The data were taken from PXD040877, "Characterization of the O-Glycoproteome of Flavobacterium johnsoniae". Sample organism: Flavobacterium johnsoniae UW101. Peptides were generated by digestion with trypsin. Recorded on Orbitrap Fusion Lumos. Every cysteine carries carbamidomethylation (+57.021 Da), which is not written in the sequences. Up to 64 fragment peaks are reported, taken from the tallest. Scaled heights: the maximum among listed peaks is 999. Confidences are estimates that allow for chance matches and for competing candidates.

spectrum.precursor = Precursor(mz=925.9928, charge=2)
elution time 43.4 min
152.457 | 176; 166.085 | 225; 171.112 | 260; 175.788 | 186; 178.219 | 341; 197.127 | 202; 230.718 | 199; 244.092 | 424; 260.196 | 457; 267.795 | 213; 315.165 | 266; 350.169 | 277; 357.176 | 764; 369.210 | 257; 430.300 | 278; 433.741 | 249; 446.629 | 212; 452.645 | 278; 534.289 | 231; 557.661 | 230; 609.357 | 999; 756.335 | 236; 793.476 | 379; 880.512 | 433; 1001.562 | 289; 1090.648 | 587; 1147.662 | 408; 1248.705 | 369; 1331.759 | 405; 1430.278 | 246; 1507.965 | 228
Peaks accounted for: nothing assigned
ID: none found
Neutral mass: 1849.971 Da